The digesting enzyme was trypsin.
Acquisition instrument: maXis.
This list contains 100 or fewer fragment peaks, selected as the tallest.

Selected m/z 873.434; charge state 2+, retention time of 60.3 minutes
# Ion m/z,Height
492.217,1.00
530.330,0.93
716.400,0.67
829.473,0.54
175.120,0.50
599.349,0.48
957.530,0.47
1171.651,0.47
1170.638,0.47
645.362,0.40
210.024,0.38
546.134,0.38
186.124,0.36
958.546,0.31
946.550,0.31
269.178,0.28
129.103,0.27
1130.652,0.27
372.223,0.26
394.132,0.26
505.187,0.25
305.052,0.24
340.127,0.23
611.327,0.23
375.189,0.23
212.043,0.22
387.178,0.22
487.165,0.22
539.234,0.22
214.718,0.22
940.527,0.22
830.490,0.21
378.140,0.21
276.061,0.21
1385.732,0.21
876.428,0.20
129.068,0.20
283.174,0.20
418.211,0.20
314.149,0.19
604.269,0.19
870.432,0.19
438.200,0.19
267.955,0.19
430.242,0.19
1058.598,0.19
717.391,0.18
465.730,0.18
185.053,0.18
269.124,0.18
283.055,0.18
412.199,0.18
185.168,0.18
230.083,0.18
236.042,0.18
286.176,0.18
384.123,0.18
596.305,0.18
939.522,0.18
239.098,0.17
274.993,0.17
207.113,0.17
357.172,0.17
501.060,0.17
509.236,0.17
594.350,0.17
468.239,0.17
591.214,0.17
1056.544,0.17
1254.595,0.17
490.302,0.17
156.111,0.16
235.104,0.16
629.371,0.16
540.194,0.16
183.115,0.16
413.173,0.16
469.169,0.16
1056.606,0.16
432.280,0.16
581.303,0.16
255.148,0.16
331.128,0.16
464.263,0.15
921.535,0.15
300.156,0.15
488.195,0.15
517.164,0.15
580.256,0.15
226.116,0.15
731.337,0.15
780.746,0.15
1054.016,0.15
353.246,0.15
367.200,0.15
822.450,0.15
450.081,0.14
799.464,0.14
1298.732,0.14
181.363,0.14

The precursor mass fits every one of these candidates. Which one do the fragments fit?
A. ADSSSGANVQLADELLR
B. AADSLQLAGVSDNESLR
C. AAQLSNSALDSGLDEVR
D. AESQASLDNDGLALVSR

Answer: A, ADSSSGANVQLADELLR.

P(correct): 0.99
Peak assignments: y1 (175.120) | int LAD (300.156) | b6 (505.187) | y4 (530.330) | y5 (645.362) | y6 (716.400) | y7 (829.473) | y8-H2O (939.522) | y8-NH3 (940.527) | y8 (957.530) | y9 (1056.606) | y10 (1170.638) | y12 (1298.732) | y13 (1385.732)